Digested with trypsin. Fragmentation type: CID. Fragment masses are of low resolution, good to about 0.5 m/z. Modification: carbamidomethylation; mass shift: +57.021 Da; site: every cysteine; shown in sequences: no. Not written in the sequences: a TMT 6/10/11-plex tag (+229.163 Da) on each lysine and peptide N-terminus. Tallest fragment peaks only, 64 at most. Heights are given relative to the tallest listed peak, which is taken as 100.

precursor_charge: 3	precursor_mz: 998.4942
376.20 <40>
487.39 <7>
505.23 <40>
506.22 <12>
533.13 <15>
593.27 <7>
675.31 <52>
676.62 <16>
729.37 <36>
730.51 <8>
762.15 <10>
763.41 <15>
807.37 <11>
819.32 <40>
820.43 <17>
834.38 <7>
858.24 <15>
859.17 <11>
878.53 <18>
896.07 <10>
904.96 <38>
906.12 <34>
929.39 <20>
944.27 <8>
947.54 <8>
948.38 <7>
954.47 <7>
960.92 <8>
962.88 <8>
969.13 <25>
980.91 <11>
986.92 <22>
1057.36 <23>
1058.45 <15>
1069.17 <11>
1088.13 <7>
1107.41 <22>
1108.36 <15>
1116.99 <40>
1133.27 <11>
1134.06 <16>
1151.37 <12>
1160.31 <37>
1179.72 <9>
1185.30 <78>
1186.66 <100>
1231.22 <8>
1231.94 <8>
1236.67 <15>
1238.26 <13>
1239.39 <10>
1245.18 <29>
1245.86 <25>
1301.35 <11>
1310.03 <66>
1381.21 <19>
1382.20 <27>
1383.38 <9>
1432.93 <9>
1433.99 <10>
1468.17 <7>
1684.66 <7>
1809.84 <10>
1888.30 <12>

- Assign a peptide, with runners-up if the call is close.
  SDTPVEAQQPVSSEAMCQGSGLEK
Certainty: confident, 99%

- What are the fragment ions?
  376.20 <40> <y1>
487.39 <7> <y2-H2O>
505.23 <40> <y2>
506.22 <12> <y2 iso1>
533.13 <15> <b3>
593.27 <7> <b9++>
675.31 <52> <y4>
676.62 <16> <unknown>
729.37 <36> <b5>
730.51 <8> <b5 iso1>
762.15 <10> <y5>
763.41 <15> <y12++>
807.37 <11> <y13++>
819.32 <40> <y6>
820.43 <17> <y6 iso1>
834.38 <7> <unknown>
858.24 <15> <b6>
859.17 <11> <unknown>
878.53 <18> <b15++>
896.07 <10> <y15-H2O++>
904.96 <38> <y15++>
906.12 <34> <unknown>
929.39 <20> <b7>
944.27 <8> <b16++>
947.54 <8> <y7>
948.38 <7> <unknown>
954.47 <7> <unknown>
960.92 <8> <unknown>
962.88 <8> <unknown>
969.13 <25> <y16++>
980.91 <11> <unknown>
986.92 <22> <unknown>
1057.36 <23> <b8>
1058.45 <15> <b8 iso1>
1069.17 <11> <unknown>
1088.13 <7> <b18++>
1107.41 <22> <y8>
1108.36 <15> <y8 iso1>
1116.99 <40> <b19++>
1133.27 <11> <y19++>
1134.06 <16> <unknown>
1151.37 <12> <unknown>
1160.31 <37> <b20++>
1179.72 <9> <b21-H2O++>
1185.30 <78> <b9>
1186.66 <100> <unknown>
1231.22 <8> <y21++>
1231.94 <8> <unknown>
1236.67 <15> <unknown>
1238.26 <13> <unknown>
1239.39 <10> <unknown>
1245.18 <29> <b22++>
1245.86 <25> <unknown>
1301.35 <11> <unknown>
1310.03 <66> <b23++>
1381.21 <19> <unknown>
1382.20 <27> <unknown>
1383.38 <9> <unknown>
1432.93 <9> <unknown>
1433.99 <10> <unknown>
1468.17 <7> <unknown>
1684.66 <7> <b14>
1809.84 <10> <unknown>
1888.30 <12> <unknown>

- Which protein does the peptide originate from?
  WD repeat-containing protein 47 (Wdr47, Q8CGF6, Mus musculus), residues 378 to 401.

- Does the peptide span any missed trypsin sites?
  No site was missed.